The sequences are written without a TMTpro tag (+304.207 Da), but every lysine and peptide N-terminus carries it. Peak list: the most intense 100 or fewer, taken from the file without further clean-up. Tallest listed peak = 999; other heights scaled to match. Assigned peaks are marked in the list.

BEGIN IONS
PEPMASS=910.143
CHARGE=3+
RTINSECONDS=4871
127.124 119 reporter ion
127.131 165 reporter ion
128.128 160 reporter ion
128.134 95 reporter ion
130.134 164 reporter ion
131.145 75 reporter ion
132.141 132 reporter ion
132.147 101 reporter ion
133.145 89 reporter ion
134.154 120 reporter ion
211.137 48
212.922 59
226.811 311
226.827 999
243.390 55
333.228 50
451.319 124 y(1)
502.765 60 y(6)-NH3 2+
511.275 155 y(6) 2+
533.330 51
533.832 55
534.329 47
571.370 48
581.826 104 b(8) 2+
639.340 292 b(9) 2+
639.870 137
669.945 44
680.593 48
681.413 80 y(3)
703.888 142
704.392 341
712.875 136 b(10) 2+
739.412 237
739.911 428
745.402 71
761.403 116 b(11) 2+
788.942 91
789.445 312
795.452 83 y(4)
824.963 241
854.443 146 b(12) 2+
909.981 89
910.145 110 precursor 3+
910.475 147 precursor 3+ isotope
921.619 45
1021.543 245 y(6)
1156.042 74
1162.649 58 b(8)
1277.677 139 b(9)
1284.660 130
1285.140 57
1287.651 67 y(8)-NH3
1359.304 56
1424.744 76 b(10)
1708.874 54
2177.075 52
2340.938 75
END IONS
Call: IGTRFPADDFPWPENTEK (probable)
Mods: only the fixed ones; Chemical formula: C113[13C]14H188N26[15N]4O36; Explained intensity: 43%; Bond coverage: 8 of 17; Protein's organism: Bdellovibrio bacteriovorus

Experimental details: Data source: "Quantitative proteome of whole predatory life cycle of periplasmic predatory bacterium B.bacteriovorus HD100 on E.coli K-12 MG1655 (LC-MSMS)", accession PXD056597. The origin of the sample is Bdellovibrio bacteriovorus HD100. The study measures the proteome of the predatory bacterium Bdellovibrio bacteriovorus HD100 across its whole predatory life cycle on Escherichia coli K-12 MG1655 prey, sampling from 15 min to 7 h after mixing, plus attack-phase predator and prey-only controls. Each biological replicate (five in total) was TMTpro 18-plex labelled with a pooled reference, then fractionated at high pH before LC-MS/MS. Sample details: strain: HD100 and K-12 MG1655; material: cell pellet; genotype: wild type; medium: Ca/HEPES buffer. Protein digestion was performed with trypsin. The mass spectrometer used for acquisition was Orbitrap Fusion Lumos.